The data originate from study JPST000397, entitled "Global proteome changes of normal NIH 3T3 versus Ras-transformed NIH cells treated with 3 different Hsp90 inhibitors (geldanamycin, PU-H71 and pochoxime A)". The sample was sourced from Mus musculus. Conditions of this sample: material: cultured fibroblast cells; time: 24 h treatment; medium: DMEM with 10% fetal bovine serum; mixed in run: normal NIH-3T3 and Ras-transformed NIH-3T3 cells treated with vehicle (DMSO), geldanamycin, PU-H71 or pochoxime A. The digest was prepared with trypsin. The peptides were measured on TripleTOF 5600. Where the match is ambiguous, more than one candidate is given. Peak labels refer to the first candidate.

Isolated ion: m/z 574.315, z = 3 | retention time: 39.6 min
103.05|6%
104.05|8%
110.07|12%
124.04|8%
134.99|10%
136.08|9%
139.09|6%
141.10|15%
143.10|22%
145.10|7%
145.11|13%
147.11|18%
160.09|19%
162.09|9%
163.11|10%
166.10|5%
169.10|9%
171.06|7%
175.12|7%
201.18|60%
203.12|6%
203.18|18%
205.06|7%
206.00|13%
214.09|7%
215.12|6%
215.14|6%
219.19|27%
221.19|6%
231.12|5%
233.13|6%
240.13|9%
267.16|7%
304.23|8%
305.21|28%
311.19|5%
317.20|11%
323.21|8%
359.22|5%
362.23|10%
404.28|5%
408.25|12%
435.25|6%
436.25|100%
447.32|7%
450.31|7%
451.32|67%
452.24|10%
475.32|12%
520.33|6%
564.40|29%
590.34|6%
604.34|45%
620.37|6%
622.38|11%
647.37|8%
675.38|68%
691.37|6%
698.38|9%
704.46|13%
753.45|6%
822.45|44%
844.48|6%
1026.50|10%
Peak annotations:
451.32 y1+
564.40 y2+
436.25 b1+
604.34 b3+
675.38 b4+
822.45 b5+
1026.50 b7+
408.25 a1+
169.10 int. PA
205.06 int. M(ox)G
240.13 int. PAA
104.05 imm. M
305.21 tag ion
Peptide candidates:
  (itraq8)-MPAAFM(ox)GMLK(itraq8) [70%]
  (itraq8)-MPAAFMGM(ox)LK(itraq8) [25%]
Positional isomers that this scan does not fully resolve.
Protein's organism: Mus musculus